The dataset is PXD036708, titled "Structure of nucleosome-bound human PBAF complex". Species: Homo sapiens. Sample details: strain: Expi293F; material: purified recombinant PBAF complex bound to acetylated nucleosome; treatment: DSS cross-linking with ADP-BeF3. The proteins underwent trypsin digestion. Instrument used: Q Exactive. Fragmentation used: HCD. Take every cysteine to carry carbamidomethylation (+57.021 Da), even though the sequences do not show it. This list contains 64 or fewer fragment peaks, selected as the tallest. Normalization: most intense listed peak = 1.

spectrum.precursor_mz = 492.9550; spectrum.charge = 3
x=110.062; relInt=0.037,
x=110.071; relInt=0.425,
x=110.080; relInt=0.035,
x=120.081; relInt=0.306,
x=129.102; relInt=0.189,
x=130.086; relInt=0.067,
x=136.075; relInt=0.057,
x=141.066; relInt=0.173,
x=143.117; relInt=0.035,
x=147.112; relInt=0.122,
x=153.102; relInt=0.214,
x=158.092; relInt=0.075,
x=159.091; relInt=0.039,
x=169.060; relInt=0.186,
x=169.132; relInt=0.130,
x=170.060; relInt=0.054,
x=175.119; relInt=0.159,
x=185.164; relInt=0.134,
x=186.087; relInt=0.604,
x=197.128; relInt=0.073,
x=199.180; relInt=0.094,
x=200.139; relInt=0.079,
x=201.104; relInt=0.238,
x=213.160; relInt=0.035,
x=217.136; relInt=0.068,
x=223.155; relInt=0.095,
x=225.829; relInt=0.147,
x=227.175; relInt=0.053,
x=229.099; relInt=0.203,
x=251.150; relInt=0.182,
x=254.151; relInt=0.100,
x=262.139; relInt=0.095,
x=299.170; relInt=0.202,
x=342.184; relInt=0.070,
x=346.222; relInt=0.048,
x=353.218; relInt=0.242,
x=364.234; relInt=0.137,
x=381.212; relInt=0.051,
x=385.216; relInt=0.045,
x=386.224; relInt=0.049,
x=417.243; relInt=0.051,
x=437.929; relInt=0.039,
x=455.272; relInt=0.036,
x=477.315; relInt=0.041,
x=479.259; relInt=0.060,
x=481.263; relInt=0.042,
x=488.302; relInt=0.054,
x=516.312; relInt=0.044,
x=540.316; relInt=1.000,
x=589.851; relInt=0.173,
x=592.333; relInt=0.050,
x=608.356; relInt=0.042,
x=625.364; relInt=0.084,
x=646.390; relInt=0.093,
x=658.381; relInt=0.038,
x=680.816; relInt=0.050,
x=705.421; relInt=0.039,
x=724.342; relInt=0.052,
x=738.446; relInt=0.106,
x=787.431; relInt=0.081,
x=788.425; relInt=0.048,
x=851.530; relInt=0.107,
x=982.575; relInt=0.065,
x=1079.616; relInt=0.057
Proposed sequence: ANLVPMIIHLLDK
Est. probability: 0.99
Modified residues: none | Molecular formula: C68H117N17O17S | Precursor error: -6.9 ppm | Cleavages seen: 10 of 12 | Taxon: Homo sapiens | Observed mass: 1475.843 Da | Stretches of unproven order: A1-N2
Peaks accounted for: y1 at 147.112 | y2 at 262.139 | y4 at 488.302 | y5 at 625.364 | y6 at 738.446 | y7 at 851.530 | y8 at 982.575 | y9 at 1079.616 | y9++ at 540.316 | y10++ at 589.851 | y11++ at 646.390 | b2 at 186.087 | b3 at 299.170 | b11++ at 608.356 | y1-H2O at 129.102 | y1-NH3 at 130.086 | b2-NH3 at 169.060 | b4-NH3 at 381.212 | a2 at 158.092 | VP-CO internal at 169.132 | LV-CO internal at 185.164 | VP internal at 197.128 | II-CO internal at 199.180 | PM-CO internal at 201.104 | LV internal at 213.160 | IH-CO internal at 223.155 | II internal at 227.175 | PM internal at 229.099 | IH internal at 251.150 | PMI internal at 342.184 | IIH internal at 364.234 | IIHL internal at 477.315 | HLLD internal at 479.259 | imm(H) at 110.071